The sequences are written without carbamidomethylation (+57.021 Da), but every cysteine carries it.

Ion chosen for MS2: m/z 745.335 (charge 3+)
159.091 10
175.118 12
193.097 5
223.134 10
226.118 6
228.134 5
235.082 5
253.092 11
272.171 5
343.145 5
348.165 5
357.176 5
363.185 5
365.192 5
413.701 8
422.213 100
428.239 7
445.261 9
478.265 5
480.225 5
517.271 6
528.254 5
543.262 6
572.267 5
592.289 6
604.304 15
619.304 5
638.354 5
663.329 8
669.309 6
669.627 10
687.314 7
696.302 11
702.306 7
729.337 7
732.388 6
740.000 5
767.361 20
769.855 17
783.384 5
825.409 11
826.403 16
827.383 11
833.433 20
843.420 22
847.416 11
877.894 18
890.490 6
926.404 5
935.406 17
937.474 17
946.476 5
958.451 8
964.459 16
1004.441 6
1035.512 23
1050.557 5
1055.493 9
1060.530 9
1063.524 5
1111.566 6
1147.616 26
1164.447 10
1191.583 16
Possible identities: {"LNHDTDFFTANDPWDNRR": "99%"}
Modified residues: none
Theoretical neutral mass: 2232.9937 Da
Matched intensity: 47%
Bond coverage: 9 of 17
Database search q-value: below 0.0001
Source protein: 1,4-alpha-glucan branching enzyme (MEDL_23370, A0A8S3RKR2)
Ions assigned: 422.213 -> y6++, 843.420 -> y6+, 877.894 -> y14++, 769.855 -> y12++, 935.406 -> y15++, 175.118 -> y1+, 825.409 -> y6-H2O+, 253.092 -> int(HD), 223.134 -> y3++, 669.627 -> y16+++, 159.091 -> imm. W, 445.261 -> y3+, 958.451 -> y7+, 413.701 -> y6-NH3++, 729.337 -> y5-NH3+, 428.239 -> y3-NH3+, 687.314 -> y11-H2O++, 669.309 -> int(PWDNR), 543.262 -> y4-NH3+, 228.134 -> b2+, 348.165 -> b3-NH3+, 365.192 -> b3+, 926.404 -> y15-H2O++, 572.267 -> y9++

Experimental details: The sample originates from Mytilus edulis. Sample details: material: digestive gland mitochondria; extract: phosphoprotein enrichment; treatment: hypoxia-reoxygenation (10 min anoxia, 15 min reoxygenation). Proteins were cut into peptides with trypsin. The measurements were made on Q Exactive.